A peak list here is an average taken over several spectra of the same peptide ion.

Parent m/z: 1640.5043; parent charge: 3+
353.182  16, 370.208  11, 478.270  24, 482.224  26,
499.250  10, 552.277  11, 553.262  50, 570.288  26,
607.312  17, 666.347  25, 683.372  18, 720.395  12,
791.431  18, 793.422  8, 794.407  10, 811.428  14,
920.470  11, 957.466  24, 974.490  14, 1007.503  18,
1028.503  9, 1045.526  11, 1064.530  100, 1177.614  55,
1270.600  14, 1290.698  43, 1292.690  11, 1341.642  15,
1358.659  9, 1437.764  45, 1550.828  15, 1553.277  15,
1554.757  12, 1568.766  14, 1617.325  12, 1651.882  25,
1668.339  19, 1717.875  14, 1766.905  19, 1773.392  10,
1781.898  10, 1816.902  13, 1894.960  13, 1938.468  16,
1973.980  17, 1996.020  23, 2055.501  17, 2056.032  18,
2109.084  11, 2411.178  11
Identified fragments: 478.27: y4 | 607.31: y5 | 720.40: y6 | 791.43: y7 | 920.47: y8 | 1007.50: y9 | 1064.53: y10 | 1177.61: y11 | 1290.70: y12 | 1437.76: y13 | 1550.83: y14 | 1651.88: y15 | 1766.91: y16 | 1894.96: y17 | 1996.02: y18 | 2109.08: y19 | 1553.28: y28++ | 1617.33: y29++ | 1816.90: y33++ | 370.21: b3 | 499.25: b4 | 570.29: b5 | 683.37: b6 | 811.43: b7 | 974.49: b8 | 1045.53: b9 | 1358.66: b12 | 353.18: b3-NH3 | 482.22: b4-NH3 | 552.28: b5-H2O | 553.26: b5-NH3 | 666.35: b6-NH3 | 793.42: b7-H2O | 794.41: b7-NH3 | 957.47: b8-NH3 | 1028.50: b9-NH3 | 1270.60: b11-NH3 | 1341.64: b12-NH3 | 1568.77: b14-NH3 | 2056.03: b37-H2O++
Peptide: QIQEALQYANQAQVTKPQIQQTGEDITQDTLFLLGSEALESMIK - firm, 99%
Formula: C214H348N56O74S
Intensity explained: 86%
Cleavages seen: 27 of 43
Source protein: Chain length determinant protein (wzzB, P76372)
Residues: 199-242
Taxon: Escherichia coli
Stretches of unproven order: Q1-Q3, N10-Q11, Q13-T15, P17-D25, S41-K44

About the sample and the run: Species of origin: Escherichia coli. The spectra were recorded with HCD fragmentation.